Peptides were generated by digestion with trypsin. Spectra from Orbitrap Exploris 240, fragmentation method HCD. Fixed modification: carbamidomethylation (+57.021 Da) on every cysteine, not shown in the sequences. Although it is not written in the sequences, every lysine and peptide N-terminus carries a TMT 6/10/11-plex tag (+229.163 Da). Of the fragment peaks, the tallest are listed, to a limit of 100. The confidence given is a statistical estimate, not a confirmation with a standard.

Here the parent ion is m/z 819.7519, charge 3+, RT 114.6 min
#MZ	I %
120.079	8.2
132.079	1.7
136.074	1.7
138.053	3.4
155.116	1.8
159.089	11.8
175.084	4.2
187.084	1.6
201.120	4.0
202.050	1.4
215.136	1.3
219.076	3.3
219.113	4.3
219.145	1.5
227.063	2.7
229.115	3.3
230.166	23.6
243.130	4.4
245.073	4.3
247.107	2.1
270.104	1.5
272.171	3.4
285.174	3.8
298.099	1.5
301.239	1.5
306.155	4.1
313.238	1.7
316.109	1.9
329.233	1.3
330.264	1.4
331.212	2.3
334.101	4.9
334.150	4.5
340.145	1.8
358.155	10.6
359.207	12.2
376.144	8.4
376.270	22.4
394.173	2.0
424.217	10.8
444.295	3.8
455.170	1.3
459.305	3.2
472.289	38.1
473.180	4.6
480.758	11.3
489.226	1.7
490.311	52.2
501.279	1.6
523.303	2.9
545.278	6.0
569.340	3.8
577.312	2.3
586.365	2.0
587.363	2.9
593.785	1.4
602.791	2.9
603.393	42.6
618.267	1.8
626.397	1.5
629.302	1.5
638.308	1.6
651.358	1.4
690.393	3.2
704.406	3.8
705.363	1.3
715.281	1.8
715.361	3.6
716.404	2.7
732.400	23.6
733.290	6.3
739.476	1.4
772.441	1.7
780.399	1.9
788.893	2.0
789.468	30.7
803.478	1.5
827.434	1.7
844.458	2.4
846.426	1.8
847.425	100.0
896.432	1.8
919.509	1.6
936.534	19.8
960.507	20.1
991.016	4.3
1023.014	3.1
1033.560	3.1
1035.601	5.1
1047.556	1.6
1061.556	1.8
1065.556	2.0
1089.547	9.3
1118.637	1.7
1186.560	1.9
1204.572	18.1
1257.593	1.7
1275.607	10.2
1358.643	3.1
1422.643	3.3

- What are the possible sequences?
  ELPYDLEDAM(ox)VFWINK, 0.99

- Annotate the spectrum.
  376.270 is y1; 490.311 is y2; 603.393 is y3; 789.468 is y4; 936.534 is y5; 1035.601 is y6; 359.207 is b1; 472.289 is b2; 569.340 is b3; 732.400 is b4; 847.425 is b5; 960.507 is b6; 1089.547 is b7; 1204.572 is b8; 1275.607 is b9; 1422.643 is b10; 586.365 is y3-NH3; 772.441 is y4-NH3; 919.509 is y5-NH3; 1118.637 is y7-CH4SO; 1186.560 is b8-H2O; 1257.593 is b9-H2O; 1358.643 is b10-CH4SO; 331.212 is a1; 444.295 is a2; 704.406 is a4; 1061.556 is a7; 201.120 is int(DL-CO); 215.136 is int(LE-CO); 219.076 is int(AM(ox)); 219.113 is int(M(ox)V-CO); 227.063 is int(ED-H2O); 229.115 is int(DL); 243.130 is int(LE); 245.073 is int(ED); 247.107 is int(M(ox)V); 298.099 is int(EDA-H2O); 306.155 is int(FW-CO); 316.109 is int(EDA); 334.101 is int(DAM(ox)); 334.150 is int(FW); 340.145 is int(DLE-H2O); 358.155 is int(DLE); 376.144 is int(PYD); 394.173 is int(M(ox)VF); 473.180 is int(DLED); 489.226 is int(LPYD); 618.267 is int(PYDLE); 733.290 is int(PYDLED); 120.079 is imm. F; 136.074 is imm. Y; 159.089 is imm. W; 230.166 is intact tag

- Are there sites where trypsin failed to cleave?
  No.